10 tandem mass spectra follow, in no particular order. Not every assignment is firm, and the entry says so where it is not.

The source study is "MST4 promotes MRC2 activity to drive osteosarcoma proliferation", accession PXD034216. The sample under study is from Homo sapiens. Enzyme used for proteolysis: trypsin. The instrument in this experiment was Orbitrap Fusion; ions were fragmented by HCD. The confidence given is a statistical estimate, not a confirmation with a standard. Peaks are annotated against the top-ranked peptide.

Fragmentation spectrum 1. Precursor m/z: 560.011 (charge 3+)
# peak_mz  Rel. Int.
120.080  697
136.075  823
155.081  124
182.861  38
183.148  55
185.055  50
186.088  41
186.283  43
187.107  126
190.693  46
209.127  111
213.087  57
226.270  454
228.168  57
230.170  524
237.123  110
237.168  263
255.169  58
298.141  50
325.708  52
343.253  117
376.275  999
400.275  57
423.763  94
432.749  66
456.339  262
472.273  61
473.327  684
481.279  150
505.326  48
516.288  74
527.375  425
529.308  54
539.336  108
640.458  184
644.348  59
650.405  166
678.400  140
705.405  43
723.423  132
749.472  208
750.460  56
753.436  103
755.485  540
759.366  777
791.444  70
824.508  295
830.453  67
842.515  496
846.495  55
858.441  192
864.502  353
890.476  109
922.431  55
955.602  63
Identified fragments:
136.075	imm Y
230.170	tag ion
237.168	y2++
343.253	b1
376.275	y1
456.339	b2
473.327	y2
527.375	b3
640.458	b4
705.405	y4-H2O
723.423	y4
755.485	b5
824.508	b6-H2O
842.515	b6
955.602	b7
Ranked matches:
#1 [TMT6plex]-LLALN[Deamidated]SLYSPK[TMT6plex] | confident, 99%
Backbone bonds with an ion: 9 of 10

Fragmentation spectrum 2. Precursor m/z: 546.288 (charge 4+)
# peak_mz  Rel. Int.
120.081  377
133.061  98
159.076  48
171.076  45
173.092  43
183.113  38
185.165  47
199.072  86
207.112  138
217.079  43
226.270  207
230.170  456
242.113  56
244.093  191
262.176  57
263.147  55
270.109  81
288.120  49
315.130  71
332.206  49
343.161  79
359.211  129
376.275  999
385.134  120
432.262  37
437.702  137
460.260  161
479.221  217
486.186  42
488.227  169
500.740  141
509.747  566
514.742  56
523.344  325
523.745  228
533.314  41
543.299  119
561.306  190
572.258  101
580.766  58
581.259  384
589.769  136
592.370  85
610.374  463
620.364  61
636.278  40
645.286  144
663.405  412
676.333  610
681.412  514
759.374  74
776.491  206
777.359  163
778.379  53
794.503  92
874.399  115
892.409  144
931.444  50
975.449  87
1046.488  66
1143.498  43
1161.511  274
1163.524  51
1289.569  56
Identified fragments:
120.081	imm F
159.076	int(AS)
171.076	int(DT[Dehydrated]-CO)
199.072	int(DT[Dehydrated])
217.079	int(TD)
230.170	tag ion
244.093	int(DQ)
262.176	y2++
270.109	int(DT[Dehydrated]A)
315.130	int(ADQ)
332.206	y4-H2O++
343.161	int(DQV)
359.211	b1
376.275	y1
385.134	int(DT[Dehydrated]AD)
432.262	a2
460.260	b2
523.344	y2
533.314	a3
543.299	b3-H2O
561.306	b3
592.370	y3-H2O
610.374	y3
663.405	y4-H2O
676.333	b4
681.412	y4
759.374	b5-H2O
776.491	y5-H2O
794.503	y5
874.399	b6-H2O
892.409	b6
975.449	b7
1046.488	b8
1143.498	b9-H2O
1161.511	b9
1289.569	b10
Ranked matches:
#1 [TMT6plex]-ETTDTDT[Dehydrated]ADQVIASFK[TMT6plex] | tentative, 60%
#2 [TMT6plex]-ETTDT[Dehydrated]DTADQVIASFK[TMT6plex] | doubtful, 20%
#3 [TMT6plex]-ETTDTD[Dehydrated]TADQVIASFK[TMT6plex] | doubtful, 5%

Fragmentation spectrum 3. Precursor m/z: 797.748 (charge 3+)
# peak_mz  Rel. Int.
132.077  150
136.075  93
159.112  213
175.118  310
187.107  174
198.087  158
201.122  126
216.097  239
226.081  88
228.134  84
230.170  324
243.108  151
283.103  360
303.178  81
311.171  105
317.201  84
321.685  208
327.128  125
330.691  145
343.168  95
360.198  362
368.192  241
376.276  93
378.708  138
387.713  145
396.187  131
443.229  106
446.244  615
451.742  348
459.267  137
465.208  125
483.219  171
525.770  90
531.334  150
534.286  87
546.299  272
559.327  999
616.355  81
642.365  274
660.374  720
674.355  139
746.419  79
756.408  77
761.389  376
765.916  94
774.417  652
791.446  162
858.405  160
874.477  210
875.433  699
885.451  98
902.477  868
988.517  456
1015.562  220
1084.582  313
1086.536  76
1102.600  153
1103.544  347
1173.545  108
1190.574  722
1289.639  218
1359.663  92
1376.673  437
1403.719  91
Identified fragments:
159.112	int(SV-CO)
175.118	y1
187.107	int(SV)
198.087	int(TN-H2O)
201.122	int(LS)
216.097	int(TN)
228.134	int(IN)
230.170	tag ion
243.108	int(NQ)
303.178	y3
317.201	b1
343.168	y4-NH3
360.198	y4
446.244	b2
459.267	y5
531.334	a3
546.299	y6
559.327	b3
642.365	b4-H2O
660.374	b4
674.355	y7
746.419	a5
756.408	b5-H2O
761.389	y8
774.417	b5
858.405	y9-NH3
874.477	a6
875.433	y9
885.451	b6-NH3
902.477	b6
988.517	y10
1015.562	b7
1084.582	b8-H2O
1102.600	b8
1103.544	y11
1173.545	y12-NH3
1190.574	y12
1289.639	y13
1376.673	y14
1403.719	b11
Ranked matches:
#1 [TMT6plex]-SEITNQLSVSDINSQSVGGAR | confident, 99%
Backbone bonds with an ion: 19 of 20

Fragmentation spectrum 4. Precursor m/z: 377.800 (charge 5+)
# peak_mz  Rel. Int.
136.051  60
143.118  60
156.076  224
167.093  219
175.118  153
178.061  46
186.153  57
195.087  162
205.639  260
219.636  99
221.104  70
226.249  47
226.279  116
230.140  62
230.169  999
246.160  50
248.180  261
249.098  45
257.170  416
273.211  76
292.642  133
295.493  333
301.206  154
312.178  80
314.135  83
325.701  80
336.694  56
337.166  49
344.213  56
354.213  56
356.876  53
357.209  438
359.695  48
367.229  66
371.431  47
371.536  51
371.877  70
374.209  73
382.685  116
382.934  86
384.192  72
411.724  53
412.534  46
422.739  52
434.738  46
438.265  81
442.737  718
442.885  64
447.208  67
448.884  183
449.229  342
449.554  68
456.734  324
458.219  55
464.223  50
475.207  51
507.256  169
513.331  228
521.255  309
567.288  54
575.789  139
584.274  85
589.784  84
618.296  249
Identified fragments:
219.636	b2++
230.169	tag ion
257.170	y2++
273.211	a1
301.206	b1
325.701	y3++
354.213	y4++
359.695	b4++
412.534	b9+++
422.739	y5++
438.265	b2
456.734	b6++
458.219	b10+++
475.207	int(HE[Methyl]HG)
513.331	y2
521.255	b7++
575.789	y8-NH3++
589.784	b8++
618.296	b9++
Ranked matches:
#1 [TMT6plex]-AHE[Methyl]HGHEHGHHK[TMT6plex] | fairly confident, 85%
Backbone bonds with an ion: 8 of 11

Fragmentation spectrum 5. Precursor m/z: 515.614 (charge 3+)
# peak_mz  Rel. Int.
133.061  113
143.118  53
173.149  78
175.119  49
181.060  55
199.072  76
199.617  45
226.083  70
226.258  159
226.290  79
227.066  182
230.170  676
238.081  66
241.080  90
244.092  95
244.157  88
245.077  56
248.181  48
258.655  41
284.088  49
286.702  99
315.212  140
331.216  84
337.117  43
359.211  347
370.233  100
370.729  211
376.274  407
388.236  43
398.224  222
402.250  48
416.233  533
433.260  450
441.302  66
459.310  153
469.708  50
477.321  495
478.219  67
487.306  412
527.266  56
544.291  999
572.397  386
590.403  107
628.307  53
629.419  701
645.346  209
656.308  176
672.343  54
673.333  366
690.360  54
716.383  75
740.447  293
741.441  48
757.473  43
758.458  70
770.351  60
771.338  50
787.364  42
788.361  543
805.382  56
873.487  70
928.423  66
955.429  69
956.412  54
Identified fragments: none made
Ranked matches: none found

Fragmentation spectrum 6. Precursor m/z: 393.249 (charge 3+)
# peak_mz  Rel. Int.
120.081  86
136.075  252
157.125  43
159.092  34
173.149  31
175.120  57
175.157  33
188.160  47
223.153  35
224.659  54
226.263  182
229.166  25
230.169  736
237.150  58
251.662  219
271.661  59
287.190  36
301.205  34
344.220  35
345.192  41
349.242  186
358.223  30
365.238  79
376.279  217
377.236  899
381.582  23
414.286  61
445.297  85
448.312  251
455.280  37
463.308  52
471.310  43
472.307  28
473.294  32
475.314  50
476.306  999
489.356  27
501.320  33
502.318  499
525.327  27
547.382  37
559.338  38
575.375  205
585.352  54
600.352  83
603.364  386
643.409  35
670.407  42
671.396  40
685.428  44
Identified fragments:
120.081	imm F
223.153	y2++
230.169	tag ion
251.662	y3++
349.242	a1
376.279	y1
377.236	b1
445.297	y2
448.312	a2
476.306	b2
502.318	y3
547.382	a3
575.375	b3
585.352	y4-H2O
603.364	y4
Ranked matches:
#1 [TMT6plex]-FVVTGS[Dehydrated]K[TMT6plex] | leaning, 75%

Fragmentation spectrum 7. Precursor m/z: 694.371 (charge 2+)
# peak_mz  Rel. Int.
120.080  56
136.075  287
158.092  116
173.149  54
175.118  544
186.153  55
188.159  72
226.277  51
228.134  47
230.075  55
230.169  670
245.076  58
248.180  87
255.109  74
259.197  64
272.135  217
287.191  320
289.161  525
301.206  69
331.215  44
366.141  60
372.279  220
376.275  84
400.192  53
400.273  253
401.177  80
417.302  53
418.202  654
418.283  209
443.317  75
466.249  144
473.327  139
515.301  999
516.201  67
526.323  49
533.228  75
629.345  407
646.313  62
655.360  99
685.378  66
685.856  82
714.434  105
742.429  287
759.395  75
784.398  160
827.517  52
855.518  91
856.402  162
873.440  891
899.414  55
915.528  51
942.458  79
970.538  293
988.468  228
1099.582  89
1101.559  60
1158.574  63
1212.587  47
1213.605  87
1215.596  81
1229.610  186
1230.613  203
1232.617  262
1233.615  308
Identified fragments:
158.092	y1-NH3
175.118	y1
228.134	int(NL)
230.075	int(N[Deamidated]N)
230.169	tag ion
245.076	int(DE)
259.197	a1
272.135	y2-NH3
287.191	b1
289.161	y2
372.279	a2
400.192	y3-H2O
400.273	b2
401.177	y3-NH3
418.202	y3
515.301	b3
516.201	y4-NH3
533.228	y4
629.345	b4
646.313	y5
685.856	precursor-NH3++
714.434	a5
742.429	b5
759.395	y6
827.517	a6
855.518	b6
873.440	y7
970.538	b7
988.468	y8
1099.582	b8
1101.559	y9
Ranked matches:
#1 [TMT6plex]-GLN[Deamidated]NLLDENR | confident, 99%
Backbone bonds with an ion: 9 of 9

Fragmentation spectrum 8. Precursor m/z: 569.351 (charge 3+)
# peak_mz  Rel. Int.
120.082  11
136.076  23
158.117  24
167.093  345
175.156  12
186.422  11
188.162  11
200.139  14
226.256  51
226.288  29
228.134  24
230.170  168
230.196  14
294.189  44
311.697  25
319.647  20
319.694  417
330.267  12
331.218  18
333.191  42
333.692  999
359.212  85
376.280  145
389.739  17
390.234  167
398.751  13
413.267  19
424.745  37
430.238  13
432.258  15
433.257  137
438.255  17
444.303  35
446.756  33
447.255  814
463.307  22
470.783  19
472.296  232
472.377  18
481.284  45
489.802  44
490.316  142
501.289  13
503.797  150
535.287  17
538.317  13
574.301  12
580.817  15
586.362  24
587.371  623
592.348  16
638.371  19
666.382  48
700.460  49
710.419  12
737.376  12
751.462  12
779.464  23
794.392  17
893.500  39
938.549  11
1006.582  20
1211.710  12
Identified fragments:
200.139	int(IN-CO)
228.134	int(IN)
230.170	tag ion
294.189	y3++
331.218	a1
333.692	b3++
359.212	b1
376.280	y1
390.234	b4++
438.255	b5-H2O++
444.303	a2
447.255	b5++
472.296	b2
490.316	y2
503.797	b6++
587.371	y3
666.382	b3
700.460	y4
751.462	a4
779.464	b4
893.500	b5
1006.582	b6
Ranked matches:
#1 [TMT6plex]-ELH[Carbamidomethyl]INLIPNK[TMT6plex] | fairly confident, 90%
Backbone bonds with an ion: 9 of 9

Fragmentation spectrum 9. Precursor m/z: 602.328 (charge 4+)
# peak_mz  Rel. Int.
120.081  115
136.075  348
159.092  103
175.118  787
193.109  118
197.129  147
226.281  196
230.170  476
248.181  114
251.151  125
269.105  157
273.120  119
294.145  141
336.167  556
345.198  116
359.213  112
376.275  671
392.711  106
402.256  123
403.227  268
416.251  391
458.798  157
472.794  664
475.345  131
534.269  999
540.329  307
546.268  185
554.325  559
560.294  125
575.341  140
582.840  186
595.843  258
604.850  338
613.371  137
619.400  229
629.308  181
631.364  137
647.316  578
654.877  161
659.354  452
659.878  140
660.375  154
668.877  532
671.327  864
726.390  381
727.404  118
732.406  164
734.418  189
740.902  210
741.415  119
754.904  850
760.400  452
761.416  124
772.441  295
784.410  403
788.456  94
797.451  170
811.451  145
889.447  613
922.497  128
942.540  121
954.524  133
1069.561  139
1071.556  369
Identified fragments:
136.075	imm Y
175.118	y1
230.170	tag ion
251.151	int(LH)
269.105	int(HM)
273.120	y2-NH3
336.167	y5++
345.198	b1
392.711	y6++
403.227	y3
416.251	b3++
472.794	b4++
534.269	y4
554.325	b5++
595.843	b6-H2O++
604.850	b6++
659.878	b7-H2O++
660.375	b7-NH3++
668.877	b7++
671.327	y5
726.390	b8++
754.904	b9++
784.410	y6
811.451	b10++
954.524	y8
Ranked matches:
#1 [TMT6plex]-DK[TMT6plex]ELYTQN[Deamidated]GILHMLDR picked at isotope +1 | fairly confident, 90%
Backbone bonds with an ion: 13 of 15

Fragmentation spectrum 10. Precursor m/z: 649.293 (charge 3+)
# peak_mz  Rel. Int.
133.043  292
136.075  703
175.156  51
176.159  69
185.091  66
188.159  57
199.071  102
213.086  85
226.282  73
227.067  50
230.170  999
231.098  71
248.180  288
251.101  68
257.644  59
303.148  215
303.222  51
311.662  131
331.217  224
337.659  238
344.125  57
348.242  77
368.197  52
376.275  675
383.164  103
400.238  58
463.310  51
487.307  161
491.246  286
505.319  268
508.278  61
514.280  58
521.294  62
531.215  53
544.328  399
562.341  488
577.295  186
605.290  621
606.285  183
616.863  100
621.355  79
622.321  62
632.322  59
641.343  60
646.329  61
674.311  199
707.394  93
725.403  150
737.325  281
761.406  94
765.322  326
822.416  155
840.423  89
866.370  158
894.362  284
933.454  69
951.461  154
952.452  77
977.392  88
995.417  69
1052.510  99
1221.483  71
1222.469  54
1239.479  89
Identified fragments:
133.043	imm C(cam)
136.075	imm Y
199.071	int(ED[Dehydrated]-CO)
213.086	int(ET-H2O)
227.067	int(ED[Dehydrated])
230.170	tag ion
231.098	int(ET)
303.222	a1
331.217	b1
376.275	y1
487.307	y2-H2O
491.246	b2
505.319	y2
544.328	y3-H2O
562.341	y3
577.295	a3
605.290	b3
707.394	y4-H2O
725.403	y4
737.325	a4
765.322	b4
822.416	y5
866.370	a5
894.362	b5
933.454	y6-H2O
951.461	y6
977.392	b6-H2O
995.417	b6
1052.510	y7
Ranked matches:
#1 [TMT6plex]-TC[Carbamidomethyl]NC[Carbamidomethyl]ETED[Dehydrated]YGEK[TMT6plex] | tentative, 60%
#2 [TMT6plex]-TC[Carbamidomethyl]NC[Carbamidomethyl]ETE[Dehydrated]DYGEK[TMT6plex] | doubtful, 25%